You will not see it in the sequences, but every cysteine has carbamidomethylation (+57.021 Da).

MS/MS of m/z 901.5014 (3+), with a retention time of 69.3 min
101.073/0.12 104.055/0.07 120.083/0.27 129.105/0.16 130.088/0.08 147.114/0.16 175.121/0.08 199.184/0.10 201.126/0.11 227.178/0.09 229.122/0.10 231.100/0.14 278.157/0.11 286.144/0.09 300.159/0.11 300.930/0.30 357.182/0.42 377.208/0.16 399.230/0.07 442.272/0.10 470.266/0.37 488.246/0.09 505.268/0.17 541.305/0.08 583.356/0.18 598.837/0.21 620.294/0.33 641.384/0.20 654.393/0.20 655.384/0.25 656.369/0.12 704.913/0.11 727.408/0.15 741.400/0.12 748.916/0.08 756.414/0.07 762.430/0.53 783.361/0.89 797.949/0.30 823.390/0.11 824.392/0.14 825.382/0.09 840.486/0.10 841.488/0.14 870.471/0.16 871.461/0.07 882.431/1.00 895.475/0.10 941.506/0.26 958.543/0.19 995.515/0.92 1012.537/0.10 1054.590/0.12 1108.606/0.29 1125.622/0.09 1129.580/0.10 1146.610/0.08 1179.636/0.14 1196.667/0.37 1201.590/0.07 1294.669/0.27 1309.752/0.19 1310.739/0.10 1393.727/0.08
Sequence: LDQILAGKLDEIVDALIVYDQTEK (prob. 0.99)
Modifications: none | Formula: C121H200N28O41 | Intensity explained: 71% | Cleavages seen: 17 of 23 | Protein's organism: Carnobacterium maltaromaticum
Peak labels: 101.073 immonium Q; 129.105 y1-18; 130.088 y1-17; 147.114 y1; 199.184 internal IL-28; 201.126 a2; 227.178 internal IL; 229.122 b2; 231.100 internal TE; 286.144 internal VDA; 300.159 internal DAL; 357.182 b3; 377.208 y3; 399.230 internal IVDA; 442.272 a4; 470.266 b4; 488.246 y4-17; 505.268 y4; 583.356 b5; 598.837 b11^2; 620.294 y5; 654.393 b6; 655.384 b12^2; 704.913 b13^2; 762.430 b14^2; 783.361 y6; 797.949 b15^2; 882.431 y7; 995.515 y8; 1108.606 y9; 1179.636 y10; 1196.667 b11; 1294.669 y11; 1309.752 b12; 1393.727 y12

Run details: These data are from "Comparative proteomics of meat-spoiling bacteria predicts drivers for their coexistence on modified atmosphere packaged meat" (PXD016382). The proteins were cleaved with trypsin. These are HCD spectra acquired on Q Exactive HF-X.